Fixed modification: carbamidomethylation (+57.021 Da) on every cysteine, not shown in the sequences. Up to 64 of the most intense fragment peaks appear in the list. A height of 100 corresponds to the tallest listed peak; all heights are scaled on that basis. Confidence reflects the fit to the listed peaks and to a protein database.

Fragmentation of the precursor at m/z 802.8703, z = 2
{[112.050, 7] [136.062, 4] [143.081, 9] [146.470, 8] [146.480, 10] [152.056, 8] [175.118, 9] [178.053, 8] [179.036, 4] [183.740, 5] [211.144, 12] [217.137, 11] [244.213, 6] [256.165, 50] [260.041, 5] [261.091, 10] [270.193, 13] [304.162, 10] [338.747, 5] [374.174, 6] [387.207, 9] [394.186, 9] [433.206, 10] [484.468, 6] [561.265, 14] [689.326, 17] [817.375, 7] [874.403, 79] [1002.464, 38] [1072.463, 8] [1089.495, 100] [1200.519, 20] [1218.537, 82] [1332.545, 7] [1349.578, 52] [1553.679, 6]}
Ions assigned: [(175.118, "y1"), (304.162, "y2"), (433.206, "y3"), (561.265, "y4"), (689.326, "y5"), (817.375, "y6"), (874.403, "y7"), (1002.464, "y8"), (1089.495, "y9"), (1218.537, "y10"), (1349.578, "y11"), (143.081, "b2"), (256.165, "b3"), (387.207, "b4"), (1072.463, "y9-17"), (1200.519, "y10-18"), (1332.545, "y11-17"), (261.091, "int(ME)"), (374.174, "int(LME)")]
Rank 1: AALMESQGQQQEER
Posterior probability: 0.99
Next best: none found
Modified residues: none
Calculated monoisotopic mass: 1603.7260 Da
Precursor error: +0.0 ppm
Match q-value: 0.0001
Taxon: Homo sapiens
Precursor neutral mass: 1603.726 Da

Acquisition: The sample analysed here came from Homo sapiens. Recorded for this sample: material: cultured cells; health: non-small cell lung cancer; strain: VMRC-LCD; extract: tryptic peptides, SCX-StageTip fractionated. Proteins were cut into peptides with trypsin. Mass spectrometer: Orbitrap Fusion Lumos.